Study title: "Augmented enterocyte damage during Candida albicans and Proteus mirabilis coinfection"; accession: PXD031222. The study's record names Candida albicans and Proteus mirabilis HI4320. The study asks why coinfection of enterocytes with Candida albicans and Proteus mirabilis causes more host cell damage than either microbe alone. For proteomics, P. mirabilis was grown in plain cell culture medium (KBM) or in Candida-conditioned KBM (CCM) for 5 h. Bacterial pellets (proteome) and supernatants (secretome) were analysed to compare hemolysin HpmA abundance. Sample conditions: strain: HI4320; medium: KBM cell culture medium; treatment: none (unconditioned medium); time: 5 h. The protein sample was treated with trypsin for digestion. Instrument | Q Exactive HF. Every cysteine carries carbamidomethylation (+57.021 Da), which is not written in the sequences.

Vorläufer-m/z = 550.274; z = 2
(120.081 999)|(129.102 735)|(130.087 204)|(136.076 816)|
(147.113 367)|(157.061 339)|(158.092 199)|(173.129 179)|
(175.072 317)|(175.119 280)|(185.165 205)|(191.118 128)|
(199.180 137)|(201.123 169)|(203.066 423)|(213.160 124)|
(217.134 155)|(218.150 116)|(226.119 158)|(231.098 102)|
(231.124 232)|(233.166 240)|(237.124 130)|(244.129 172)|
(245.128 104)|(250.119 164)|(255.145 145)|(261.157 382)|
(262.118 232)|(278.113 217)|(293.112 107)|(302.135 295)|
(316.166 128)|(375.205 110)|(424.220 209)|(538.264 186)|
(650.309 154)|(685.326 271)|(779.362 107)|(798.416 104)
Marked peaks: 147.113 = y1 +K, 261.157 = y2 +N, 424.220 = y3 +Y, 538.264 = y4 +N, 685.326 = y5 +F, 798.416 = y6 +L, 203.066 = b2 +SD, 302.135 = b3 +V, 129.102 = y1-H2O, 130.087 = y1-NH3, 244.129 = y2-NH3, 175.072 = a2, 185.165 = int VL-CO, 213.160 = int VL, 250.119 = int NY-CO, 262.118 = int FN, 278.113 = int NY, 375.205 = int LFN, 120.081 = imm(F), 136.076 = imm(Y)
ID: SDVLFNYNK
Confidence: 99%
Not ruled out: n/a
Modified residues: none
Intensity explained: 66%
Taxon: Proteus mirabilis
Residues whose order the peaks leave open: S1-D2